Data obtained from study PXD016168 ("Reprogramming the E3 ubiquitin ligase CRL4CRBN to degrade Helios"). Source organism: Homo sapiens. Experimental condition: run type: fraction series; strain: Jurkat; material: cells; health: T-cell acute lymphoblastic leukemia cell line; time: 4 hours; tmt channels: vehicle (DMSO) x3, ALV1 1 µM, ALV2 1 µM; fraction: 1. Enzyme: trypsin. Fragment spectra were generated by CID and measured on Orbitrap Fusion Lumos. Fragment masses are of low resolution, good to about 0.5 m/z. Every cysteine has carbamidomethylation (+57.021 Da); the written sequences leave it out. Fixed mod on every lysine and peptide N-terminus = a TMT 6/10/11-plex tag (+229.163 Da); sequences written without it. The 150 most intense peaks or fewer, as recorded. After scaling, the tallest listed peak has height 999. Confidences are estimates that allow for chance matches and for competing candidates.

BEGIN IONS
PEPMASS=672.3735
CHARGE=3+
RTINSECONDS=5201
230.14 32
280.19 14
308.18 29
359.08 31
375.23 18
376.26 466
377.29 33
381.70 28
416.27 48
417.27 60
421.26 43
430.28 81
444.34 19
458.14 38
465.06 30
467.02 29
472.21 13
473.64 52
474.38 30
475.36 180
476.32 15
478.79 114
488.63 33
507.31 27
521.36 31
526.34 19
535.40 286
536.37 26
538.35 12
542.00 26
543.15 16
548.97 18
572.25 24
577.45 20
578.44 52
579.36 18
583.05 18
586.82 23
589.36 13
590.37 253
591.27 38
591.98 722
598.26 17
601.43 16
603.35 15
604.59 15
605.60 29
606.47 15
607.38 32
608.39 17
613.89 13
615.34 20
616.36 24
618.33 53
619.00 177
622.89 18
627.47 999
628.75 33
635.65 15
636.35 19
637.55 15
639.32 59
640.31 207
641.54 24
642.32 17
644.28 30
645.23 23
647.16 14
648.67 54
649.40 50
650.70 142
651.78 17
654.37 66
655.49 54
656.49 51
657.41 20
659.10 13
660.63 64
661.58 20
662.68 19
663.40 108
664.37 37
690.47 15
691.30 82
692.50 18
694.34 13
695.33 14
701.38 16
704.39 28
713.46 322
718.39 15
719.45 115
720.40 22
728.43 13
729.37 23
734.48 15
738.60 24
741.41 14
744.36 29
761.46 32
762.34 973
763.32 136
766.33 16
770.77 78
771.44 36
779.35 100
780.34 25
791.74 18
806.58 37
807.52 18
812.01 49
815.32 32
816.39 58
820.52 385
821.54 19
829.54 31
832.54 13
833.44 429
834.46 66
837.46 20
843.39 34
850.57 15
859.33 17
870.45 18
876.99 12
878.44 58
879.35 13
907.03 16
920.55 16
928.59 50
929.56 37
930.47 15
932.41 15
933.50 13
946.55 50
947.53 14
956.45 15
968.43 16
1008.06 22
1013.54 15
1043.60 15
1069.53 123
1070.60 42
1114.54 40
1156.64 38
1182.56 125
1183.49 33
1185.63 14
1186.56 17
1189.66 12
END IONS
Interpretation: SASSEAPPLINEDVK
Probability: 99%
Modifications: only the fixed ones
Molecular formula: C82[13C]8H149N19[15N]2O30
Precursor mass error: -0.1 ppm
Matched intensity: 65%
Cleavages seen: 10 of 14
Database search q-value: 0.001
Protein's organism: Homo sapiens
Order not fixed by the main ion series: S1-E5
Peak assignments: 376.26 [y1] | 377.29 [y1 13C] | 430.28 [b7(2+)] | 475.36 [y2] | 476.32 [y2 13C] | 478.79 [b8(2+)] | 535.40 [b9(2+)] | 590.37 [y3] | 591.27 [y3 13C] | 591.98 [b10(2+)] | 627.47 [y9(2+)] | 640.31 [b11-H2O(2+) or b11-NH3(2+)] | 691.30 [b5] | 692.50 [b5 13C] | 713.46 [b12(2+)] | 719.45 [y4] | 720.40 [y4 13C] | 744.36 [b6-H2O] | 762.34 [b6] | 763.32 [b6 13C] | 816.39 [y5-NH3] | 820.52 [b14(2+)] | 833.44 [y5] | 834.46 [y5 13C] | 946.55 [y6] | 947.53 [y6 13C] | 1069.53 [b9] | 1070.60 [b9 13C] | 1156.64 [y8] | 1182.56 [b10] | 1183.49 [b10 13C]